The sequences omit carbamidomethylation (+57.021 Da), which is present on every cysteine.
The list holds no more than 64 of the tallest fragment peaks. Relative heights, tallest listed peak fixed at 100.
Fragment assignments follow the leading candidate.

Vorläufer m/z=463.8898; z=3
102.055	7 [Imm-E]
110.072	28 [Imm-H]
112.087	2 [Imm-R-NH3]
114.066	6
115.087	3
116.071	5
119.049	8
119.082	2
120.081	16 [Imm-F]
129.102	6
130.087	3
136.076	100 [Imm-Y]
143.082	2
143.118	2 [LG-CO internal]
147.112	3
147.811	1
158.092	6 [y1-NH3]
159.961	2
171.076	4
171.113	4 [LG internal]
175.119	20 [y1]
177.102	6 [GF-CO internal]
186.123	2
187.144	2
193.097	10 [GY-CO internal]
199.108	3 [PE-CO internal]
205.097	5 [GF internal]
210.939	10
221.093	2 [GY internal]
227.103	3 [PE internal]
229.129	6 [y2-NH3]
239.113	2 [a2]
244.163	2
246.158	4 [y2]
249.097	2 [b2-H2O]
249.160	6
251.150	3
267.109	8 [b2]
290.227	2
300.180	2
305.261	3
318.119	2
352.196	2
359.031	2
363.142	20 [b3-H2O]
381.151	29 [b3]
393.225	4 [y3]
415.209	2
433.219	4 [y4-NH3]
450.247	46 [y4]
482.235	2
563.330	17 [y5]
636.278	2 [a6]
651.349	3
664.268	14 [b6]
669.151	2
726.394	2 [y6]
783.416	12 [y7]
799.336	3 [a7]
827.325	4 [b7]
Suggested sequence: HENPEGYLGFAR 0.99
PTMs: none | Calculated monoisotopic mass: 1388.6473 Da | Precursor mass error: +0.2 ppm | Share of listed intensity explained: 81% | Bond coverage: 9 of 11 | Protein match: 3-hydroxyacyl-CoA dehydrogenase (H16_A1526, Q0KBG3) | Residues: 206-217 | Observed mass: 1388.648 Da | Stretches of unproven order: H1-E2, P4-E5

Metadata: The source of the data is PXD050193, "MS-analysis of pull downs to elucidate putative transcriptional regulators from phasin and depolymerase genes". Sampled organism(s): Cupriavidus necator H16. Biotinylated promoter DNA on streptavidin magnetic beads pulled down proteins from French-press lysates. Eluates were separated by SDS-PAGE, then in-gel reduced, alkylated and trypsin-digested, and desalted on C18 StageTips. Analysis used a 50 cm C18 nanoLC column on a Q Exactive HF, DDA top10 HCD. Experimental condition: strain: Re2058/pCB113 (derived from H16); material: promoter pull-down eluate from crude protein extract; medium: mineral salts medium with canola oil and urea; treatment: promoter DNA pull-down. Cleaved with trypsin. The peptides were measured on Q Exactive HF. Where isotope peaks gave a fragment's charge, it was converted to its singly charged m/z.